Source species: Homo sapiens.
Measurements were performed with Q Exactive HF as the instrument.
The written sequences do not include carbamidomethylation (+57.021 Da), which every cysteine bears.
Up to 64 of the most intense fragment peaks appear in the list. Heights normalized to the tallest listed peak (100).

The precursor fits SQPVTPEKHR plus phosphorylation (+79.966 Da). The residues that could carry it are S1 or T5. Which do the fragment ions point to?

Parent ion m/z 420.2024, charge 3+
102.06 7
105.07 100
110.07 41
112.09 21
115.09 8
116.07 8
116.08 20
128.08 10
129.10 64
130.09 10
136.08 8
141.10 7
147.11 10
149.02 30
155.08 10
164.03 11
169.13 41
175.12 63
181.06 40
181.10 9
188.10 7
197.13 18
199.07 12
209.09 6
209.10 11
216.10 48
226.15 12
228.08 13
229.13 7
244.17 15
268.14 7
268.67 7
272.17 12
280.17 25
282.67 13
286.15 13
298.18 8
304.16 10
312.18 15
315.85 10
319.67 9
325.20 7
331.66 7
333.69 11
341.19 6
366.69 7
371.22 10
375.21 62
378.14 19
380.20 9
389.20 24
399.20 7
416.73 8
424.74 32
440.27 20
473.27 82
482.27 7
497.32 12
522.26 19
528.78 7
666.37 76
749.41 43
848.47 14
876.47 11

Site = T5; peptide = SQPVT[+79.9663]PEKHR. Ion evidence (b2 at 216.10 and y8^2 at 522.26) fits T5, not S1.

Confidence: almost certain, 99%
Ions assigned:
  102.06 immonium E
  110.07 immonium H
  112.09 immonium R-NH3
  169.13 int(PV-CO)
  175.12 y1
  188.10 a2
  197.13 int(PV)
  199.07 b2-NH3
  216.10 b2
  312.18 y2
  333.69 y5^2
  375.21 y6-H3PO4^2
  378.14 int(PVT[+79.9663])
  424.74 y7-H3PO4^2
  440.27 y3
  473.27 y8-H3PO4^2
  522.26 y8^2
  666.37 y5
  749.41 y6-H3PO4
  848.47 y7-H3PO4